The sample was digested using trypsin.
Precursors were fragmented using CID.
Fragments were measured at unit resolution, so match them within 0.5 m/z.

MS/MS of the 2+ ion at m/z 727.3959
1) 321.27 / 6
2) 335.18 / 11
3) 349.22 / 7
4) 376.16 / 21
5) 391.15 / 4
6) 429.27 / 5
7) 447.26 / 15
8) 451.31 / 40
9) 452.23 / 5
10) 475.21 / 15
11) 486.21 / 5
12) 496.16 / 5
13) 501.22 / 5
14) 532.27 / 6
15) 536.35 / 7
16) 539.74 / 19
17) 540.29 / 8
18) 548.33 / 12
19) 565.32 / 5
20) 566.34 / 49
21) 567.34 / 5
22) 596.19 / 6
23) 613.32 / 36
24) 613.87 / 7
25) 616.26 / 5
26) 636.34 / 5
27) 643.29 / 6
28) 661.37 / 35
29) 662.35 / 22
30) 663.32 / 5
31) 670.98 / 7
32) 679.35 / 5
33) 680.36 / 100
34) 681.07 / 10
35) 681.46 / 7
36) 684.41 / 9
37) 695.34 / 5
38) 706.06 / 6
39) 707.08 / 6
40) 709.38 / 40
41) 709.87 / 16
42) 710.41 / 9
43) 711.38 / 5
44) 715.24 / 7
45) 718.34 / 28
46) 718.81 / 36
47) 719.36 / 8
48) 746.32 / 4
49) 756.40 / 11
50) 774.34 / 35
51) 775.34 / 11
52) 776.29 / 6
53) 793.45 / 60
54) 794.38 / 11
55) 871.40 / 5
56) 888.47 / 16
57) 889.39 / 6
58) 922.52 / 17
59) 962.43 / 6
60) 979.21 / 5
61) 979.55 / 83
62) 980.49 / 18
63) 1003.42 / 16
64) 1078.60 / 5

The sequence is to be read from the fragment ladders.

For precursor m/z 727.3959 and charge 2+: neutral mass 1452.777 Da.

y ladder, read from the C-terminal end, beginning with water plus a proton (19.018):
y1 451.31: +432.29 = K(+304.21)
y2 566.34: +115.03 = D
y3 680.36: +114.02 = N
y4 793.45: +113.09 = L/I
y5 922.52: +129.07 = E
y6 979.55: +57.03 = G
y7 1078.60: +99.05 = V
Mass difference, last y ion to MH+: 375.18 = a gap that this step does not resolve

Reading from the N-terminal end, the b series starts at a proton (1.007):
b 376.16: +375.15 = a gap that this step does not resolve
b 475.21: +99.05 = V
b 532.27: +57.06 = G
b 661.37: +129.10 = E
b 774.34: +112.97 = L/I
b 888.47: +114.13 = N
b 1003.42: +114.95 = D
MH+ less water exceeds the last b ion by 432.35, corresponding to K(+304.21)

Putting the steps together: <375.15>VGELNDK[TMTpro]. This is not a full sequence. Mass does not tell L from I, so L stands for either.

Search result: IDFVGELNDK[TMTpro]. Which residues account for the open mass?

375.15: IDF, 375.179 by calculation
Its calculated mass is 1452.778 Da, and the precursor gives 1452.777.

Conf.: 99%
Interpreted peaks: 680.36 y_3, 979.55 y_6, 793.45 y_4, 566.34 y_2, 451.31 y_1, 613.32 y_8++, 718.81 parent-H2O++, 661.37 b_6, 774.34 b_7, 376.16 b_3, 539.74 y_7++, 980.49 y_6 isotope, 922.52 y_5, 888.47 b_8, 1003.42 b_9, 475.21 b_4, 447.26 a_4, 548.33 y_2-H2O, 794.38 y_4 isotope, 775.34 b_7 isotope, 756.40 b_7-H2O, 670.98 y_9++, 889.39 b_8 isotope, 532.27 b_5, 962.43 y_6-NH3, 643.29 b_6-H2O, 567.34 y_2 isotope, 871.40 b_8-NH3, 452.23 y_1 isotope, 1078.60 y_7